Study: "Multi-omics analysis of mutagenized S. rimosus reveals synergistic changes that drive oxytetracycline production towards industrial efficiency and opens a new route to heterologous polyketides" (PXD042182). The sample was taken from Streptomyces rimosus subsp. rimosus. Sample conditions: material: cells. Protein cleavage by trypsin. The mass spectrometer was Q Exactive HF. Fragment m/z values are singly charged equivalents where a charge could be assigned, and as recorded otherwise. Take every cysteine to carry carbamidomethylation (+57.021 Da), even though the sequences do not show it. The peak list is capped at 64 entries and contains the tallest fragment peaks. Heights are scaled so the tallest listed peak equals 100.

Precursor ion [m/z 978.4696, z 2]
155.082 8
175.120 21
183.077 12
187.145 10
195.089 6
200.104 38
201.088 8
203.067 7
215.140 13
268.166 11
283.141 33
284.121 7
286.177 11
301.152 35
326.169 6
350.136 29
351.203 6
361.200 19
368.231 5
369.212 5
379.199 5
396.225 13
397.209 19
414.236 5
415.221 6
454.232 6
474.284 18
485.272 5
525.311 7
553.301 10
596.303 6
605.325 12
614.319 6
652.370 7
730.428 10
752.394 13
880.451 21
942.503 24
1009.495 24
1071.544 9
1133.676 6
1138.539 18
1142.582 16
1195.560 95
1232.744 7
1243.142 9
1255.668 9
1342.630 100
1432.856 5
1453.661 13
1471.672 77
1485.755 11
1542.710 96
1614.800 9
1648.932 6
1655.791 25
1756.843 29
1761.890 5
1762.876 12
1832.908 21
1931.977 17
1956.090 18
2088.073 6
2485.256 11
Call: AQTLAEFGEEQFMLWR 99%
Modifications: none
Explained intensity: 72%
Bonds covered: 14 of 15
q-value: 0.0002
From protein: 2,3-bisphosphoglycerate-dependent phosphoglycerate mutase (gpmA2, A0ABY3Z5M1)
Organism: Streptomyces rimosus
Fragment assignments: 175.120 y1, 183.077 b2-17, 187.145 int(TL-28), 200.104 b2, 201.088 int(AE), 215.140 int(TL), 268.166 int(TLA-18), 283.141 b3-18, 286.177 int(TLA), 301.152 b3, 361.200 y2, 396.225 b4-18, 397.209 b4-17, 414.236 b4, 415.221 int(TLAE), 474.284 y3, 485.272 b5, 596.303 b6-18, 605.325 y4, 614.319 b6, 752.394 y5, 880.451 y6, 1009.495 y7, 1138.539 y8, 1195.560 y9, 1342.630 y10, 1453.661 y11-18, 1471.672 y11, 1542.710 y12, 1655.791 y13, 1756.843 y14